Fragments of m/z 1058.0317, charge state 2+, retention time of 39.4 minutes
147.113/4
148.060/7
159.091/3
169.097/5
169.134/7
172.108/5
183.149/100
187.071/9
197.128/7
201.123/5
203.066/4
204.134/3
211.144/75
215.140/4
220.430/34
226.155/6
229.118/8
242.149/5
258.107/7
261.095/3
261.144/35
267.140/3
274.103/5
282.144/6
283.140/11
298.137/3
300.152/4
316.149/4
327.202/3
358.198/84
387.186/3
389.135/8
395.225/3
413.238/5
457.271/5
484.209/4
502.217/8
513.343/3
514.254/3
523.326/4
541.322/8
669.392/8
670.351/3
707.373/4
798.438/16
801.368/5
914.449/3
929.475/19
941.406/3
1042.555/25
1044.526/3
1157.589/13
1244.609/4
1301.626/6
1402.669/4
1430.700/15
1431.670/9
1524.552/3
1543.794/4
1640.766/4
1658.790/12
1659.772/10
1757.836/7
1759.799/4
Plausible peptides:
1. KPTTIQEMIDSGEIDVPLE, 0.99
Molecular formula: C91H151N21O34S
Explained intensity: 42%
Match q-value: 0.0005
Observed mass: 2114.049 Da
Stretches of unproven order: K1-P2, T4-Q6
Ion assignments: 148.06 = y1+ | 226.16 = b2+ | 261.14 = y2+ | 274.10 = int. SGE | 298.14 = int. IDS-H2O | 316.15 = int. IDS | 327.20 = b3+ | 358.20 = y3+ | 387.19 = int. SGEI | 413.24 = int. PTTI | 457.27 = y4+ | 523.33 = b5-H2O+ | 669.39 = b6+ | 798.44 = b7+ | 929.48 = b8+ | 1042.56 = b9+ | 1157.59 = b10+ | 1244.61 = b11+ | 1301.63 = b12+ | 1430.70 = b13+ | 1543.79 = b14+ | 1640.77 = b15-H2O+ | 1658.79 = b15+ | 1757.84 = b16+

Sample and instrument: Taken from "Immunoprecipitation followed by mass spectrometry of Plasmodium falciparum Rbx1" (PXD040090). Organism of origin: Plasmodium falciparum 3D7. Recorded for this sample: genotype: episomal PfRbx1-myc expression; treatment: Myc-Trap immunoprecipitation; extract: anti-Myc immunoprecipitate eluate. Digest: trypsin. Fragmentation by HCD; spectra measured on Q Exactive HF.